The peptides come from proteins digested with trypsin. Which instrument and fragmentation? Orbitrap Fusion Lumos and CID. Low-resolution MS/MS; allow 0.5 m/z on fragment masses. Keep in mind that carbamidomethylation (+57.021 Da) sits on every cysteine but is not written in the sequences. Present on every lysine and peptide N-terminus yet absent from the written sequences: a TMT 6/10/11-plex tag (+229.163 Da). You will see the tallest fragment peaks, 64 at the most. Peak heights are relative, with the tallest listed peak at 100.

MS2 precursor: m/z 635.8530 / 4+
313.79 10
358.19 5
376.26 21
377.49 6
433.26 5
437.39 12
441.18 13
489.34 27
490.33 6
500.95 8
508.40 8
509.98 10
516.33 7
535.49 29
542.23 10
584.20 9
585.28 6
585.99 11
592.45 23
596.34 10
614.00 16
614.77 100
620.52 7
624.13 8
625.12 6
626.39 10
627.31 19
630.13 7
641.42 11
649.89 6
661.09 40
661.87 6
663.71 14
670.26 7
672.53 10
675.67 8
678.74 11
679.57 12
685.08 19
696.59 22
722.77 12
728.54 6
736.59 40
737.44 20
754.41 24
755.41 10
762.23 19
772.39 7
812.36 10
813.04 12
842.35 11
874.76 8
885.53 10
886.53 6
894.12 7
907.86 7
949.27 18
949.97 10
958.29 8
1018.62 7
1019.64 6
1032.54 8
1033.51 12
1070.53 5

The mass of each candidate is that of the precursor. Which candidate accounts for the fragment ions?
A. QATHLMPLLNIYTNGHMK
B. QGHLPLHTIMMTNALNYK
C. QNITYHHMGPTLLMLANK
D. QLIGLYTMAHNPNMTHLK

Candidate D: QLIGLYTMAHNPNMTHLK. b and y ions matched: 9 for A, 11 for B, 11 for C and 28 for D.

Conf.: 99%
Assignments:
ion	m/z
y3++	313.79
b1	358.19
y1	376.26
y9+++	441.18
y2	489.34
y2 M+1	490.33
y7++	535.49
y12+++	542.23
b3	584.20
y8++	592.45
y3	626.39
b4	641.42
y9++	661.09
b10++	679.57
y10++	696.59
b11++	736.59
b5	754.41
b5 M+1	755.41
y11++	762.23
y12++	812.36
b13++	842.35
y13++	894.12
b15++	958.29
b7	1018.62